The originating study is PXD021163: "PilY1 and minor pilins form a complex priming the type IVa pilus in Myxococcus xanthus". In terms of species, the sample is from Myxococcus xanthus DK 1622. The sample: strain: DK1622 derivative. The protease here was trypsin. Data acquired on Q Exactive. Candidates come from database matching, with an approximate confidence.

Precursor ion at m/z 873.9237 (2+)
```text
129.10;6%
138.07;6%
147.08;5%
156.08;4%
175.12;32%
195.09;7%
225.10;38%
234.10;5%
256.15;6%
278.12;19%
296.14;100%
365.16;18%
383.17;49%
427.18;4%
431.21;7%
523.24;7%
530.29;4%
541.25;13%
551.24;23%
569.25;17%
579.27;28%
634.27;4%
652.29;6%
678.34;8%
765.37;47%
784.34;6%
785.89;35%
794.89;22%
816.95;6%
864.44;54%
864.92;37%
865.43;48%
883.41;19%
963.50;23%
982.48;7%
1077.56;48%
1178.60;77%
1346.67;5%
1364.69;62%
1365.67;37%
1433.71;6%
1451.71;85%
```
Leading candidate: TGHSWTNVVSVSSTER
ID confidence: confident, 99%
Competing matches: none in contention
Mods: none
Elemental formula: C73H115N23O27
Calculated monoisotopic mass: 1745.8333 Da
Mass error: -0.2 ppm
Precursor neutral mass: 1745.833 Da
Explained peaks:
y1: 175.12
y5: 579.27
y6: 678.34
y7: 765.37
y8: 864.44
y9: 963.50
y10: 1077.56
y11: 1178.60
y12: 1364.69
y13: 1451.71
y14²⁺: 794.89
b3: 296.14
b4: 383.17
b5: 569.25
b7: 784.34
b8: 883.41
b9: 982.48
y12-H2O: 1346.67
y13-H2O: 1433.71
y14-H2O²⁺: 785.89
b3-H2O: 278.12
b4-H2O: 365.16
b5-H2O: 551.24
b6-H2O: 652.29
a5: 541.25
prec-H2O²⁺: 864.92
internal GH: 195.09
internal HS: 225.10